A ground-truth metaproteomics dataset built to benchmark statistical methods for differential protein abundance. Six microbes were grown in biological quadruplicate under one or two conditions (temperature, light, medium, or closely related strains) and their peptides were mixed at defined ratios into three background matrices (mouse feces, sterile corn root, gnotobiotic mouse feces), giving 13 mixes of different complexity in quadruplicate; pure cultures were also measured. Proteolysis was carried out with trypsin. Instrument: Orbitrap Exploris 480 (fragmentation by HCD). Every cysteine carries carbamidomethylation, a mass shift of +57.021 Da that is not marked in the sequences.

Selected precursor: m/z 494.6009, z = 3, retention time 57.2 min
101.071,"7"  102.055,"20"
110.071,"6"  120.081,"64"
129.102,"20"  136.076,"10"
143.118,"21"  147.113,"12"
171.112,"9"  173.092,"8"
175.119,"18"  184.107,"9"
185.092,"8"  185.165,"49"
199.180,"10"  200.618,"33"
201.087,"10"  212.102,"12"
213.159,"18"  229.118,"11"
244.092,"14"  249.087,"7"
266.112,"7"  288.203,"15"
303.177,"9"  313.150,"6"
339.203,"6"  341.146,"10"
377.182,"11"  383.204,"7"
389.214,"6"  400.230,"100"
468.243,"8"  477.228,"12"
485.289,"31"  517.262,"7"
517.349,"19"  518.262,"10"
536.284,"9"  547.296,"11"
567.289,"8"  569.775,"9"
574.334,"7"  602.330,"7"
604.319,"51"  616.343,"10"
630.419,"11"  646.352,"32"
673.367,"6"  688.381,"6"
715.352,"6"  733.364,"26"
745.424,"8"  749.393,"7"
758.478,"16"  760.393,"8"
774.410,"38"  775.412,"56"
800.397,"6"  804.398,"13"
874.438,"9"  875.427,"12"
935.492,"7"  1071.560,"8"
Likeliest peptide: NPAKPGLAEGFPGAR
Estimated confidence: secure
Formula: C66H104N20O19; Error: +1.5 ppm; Matched intensity: 41%; Stretches of unproven order: N1-P2, A3-K4, P5-L7, G13-A14
Labelled peaks: 175.119 = y1 | 303.177 = y3 | 400.230 = y4 | 200.618 = y4^2 | 547.296 = y5 | 604.319 = y6 | 733.364 = y7 | 804.398 = y8 | 1071.560 = y11 | 536.284 = y11^2 | 212.102 = b2 | 935.492 = b10 | 383.204 = y4-NH3 | 715.352 = y7-H2O | 266.112 = b3-NH3 | 184.107 = a2 | 339.203 = internal-PGLA | 468.243 = internal-PGLAE | 102.055 = imm. E | 120.081 = imm. F